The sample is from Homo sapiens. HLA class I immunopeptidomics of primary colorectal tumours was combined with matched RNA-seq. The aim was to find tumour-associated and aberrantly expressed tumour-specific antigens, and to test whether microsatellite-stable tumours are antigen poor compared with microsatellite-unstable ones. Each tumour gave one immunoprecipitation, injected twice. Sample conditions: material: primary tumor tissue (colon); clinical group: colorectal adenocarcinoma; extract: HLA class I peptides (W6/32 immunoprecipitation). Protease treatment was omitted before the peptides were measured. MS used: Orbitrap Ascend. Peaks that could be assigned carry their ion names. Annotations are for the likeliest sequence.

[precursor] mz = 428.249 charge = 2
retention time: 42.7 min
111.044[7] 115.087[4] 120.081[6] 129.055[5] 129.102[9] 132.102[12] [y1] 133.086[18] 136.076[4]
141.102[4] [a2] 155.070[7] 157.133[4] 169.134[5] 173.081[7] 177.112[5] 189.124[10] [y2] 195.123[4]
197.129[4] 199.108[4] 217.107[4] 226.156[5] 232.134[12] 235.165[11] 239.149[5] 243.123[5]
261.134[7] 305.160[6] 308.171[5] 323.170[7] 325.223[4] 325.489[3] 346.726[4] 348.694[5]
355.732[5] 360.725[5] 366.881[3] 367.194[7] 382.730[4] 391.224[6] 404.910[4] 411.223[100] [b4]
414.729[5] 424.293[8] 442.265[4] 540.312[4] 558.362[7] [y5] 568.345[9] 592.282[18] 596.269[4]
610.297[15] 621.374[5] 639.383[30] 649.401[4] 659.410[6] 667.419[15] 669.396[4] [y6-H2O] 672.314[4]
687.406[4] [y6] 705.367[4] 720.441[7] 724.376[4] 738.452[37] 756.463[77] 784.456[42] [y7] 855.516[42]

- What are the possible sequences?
  APELKQGL (prob. 95%)
Probable co-eluting peptide: VPKVVGSAV/2 at m/z 428.27, with 197.129: b2, 325.223: b3, 424.293: b4, 659.410: y7, 667.419: b7, 738.452: b8, 756.463: y8